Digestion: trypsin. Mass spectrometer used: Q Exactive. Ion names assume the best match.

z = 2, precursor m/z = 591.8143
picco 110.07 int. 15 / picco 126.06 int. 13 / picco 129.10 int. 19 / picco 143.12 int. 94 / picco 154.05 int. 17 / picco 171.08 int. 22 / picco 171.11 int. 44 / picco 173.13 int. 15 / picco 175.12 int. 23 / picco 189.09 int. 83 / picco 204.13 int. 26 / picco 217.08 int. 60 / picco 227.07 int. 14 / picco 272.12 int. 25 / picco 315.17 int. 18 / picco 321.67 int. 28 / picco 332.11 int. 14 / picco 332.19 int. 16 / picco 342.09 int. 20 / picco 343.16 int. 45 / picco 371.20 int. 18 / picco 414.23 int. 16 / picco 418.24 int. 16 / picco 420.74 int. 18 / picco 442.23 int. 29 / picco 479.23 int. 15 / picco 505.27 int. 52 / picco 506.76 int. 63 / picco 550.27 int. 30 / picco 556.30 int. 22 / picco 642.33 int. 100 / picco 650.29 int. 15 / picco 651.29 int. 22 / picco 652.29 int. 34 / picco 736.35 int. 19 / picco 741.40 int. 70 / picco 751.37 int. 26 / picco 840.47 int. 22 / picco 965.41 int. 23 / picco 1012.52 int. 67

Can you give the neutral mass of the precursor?
A neutral mass of 1181.614 Da follows from (m/z − 1.00728) × 2.

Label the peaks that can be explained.
175.12: y1, 418.24: y4, 505.27: y5, 642.33: y6, 321.67: y6²⁺, 741.40: y7, 371.20: y7²⁺, 840.47: y8, 420.74: y8²⁺, 1012.52: y10, 506.76: y10²⁺, 556.30: y11²⁺, 171.11: b2, 343.16: b4, 442.23: b5, 143.12: a2, 315.17: a4, 414.23: a5, 272.12: int VGD, 110.07: immonium H

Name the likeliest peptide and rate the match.
AVGDVVHSGSVR
Reliability: 0.99
Lower-ranked matches: -
Likely interfering peptide: SEDNWAM[Oxidation]QGK [z=2] - 204.13: y2, 217.08: b2, 332.11: b3, 332.19: y3, 479.23: y4, 550.27: y5, 736.35: y6, 965.41: y8